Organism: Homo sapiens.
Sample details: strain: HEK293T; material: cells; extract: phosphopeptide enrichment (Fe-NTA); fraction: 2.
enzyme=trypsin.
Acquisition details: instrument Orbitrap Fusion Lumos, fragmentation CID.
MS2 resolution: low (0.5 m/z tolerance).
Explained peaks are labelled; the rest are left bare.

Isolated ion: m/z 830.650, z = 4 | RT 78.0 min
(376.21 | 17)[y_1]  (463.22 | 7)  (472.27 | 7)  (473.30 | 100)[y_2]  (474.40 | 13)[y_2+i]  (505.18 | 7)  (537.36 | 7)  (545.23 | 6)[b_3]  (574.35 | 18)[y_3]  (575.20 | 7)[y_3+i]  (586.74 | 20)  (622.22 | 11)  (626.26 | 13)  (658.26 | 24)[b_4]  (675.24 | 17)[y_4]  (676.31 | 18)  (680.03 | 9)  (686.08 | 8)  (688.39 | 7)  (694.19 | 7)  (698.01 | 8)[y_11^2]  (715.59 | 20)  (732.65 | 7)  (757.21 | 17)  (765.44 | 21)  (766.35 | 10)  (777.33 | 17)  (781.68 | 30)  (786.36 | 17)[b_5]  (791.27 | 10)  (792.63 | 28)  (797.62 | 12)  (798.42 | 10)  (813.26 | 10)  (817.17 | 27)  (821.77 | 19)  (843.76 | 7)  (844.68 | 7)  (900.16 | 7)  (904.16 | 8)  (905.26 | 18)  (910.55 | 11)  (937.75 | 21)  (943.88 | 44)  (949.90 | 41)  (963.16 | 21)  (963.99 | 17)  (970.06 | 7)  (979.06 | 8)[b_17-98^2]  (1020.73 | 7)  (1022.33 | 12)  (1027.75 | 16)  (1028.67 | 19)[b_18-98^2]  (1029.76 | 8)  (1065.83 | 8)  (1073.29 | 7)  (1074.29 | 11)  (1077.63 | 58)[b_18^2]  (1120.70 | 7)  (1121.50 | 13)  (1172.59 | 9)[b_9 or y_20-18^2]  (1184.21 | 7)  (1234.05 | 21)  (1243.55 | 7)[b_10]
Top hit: [TMT6plex]-TDVIQGDDVADATS[Phospho]EVEVSSTSETTPK[TMT6plex]
Probability correct: 65%
Alternatives: [TMT6plex]-TDVIQGDDVADAT[Phospho]SEVEVSSTSETTPK[TMT6plex] (20%); anything else (15%)
Neutral mass: 3318.571 Da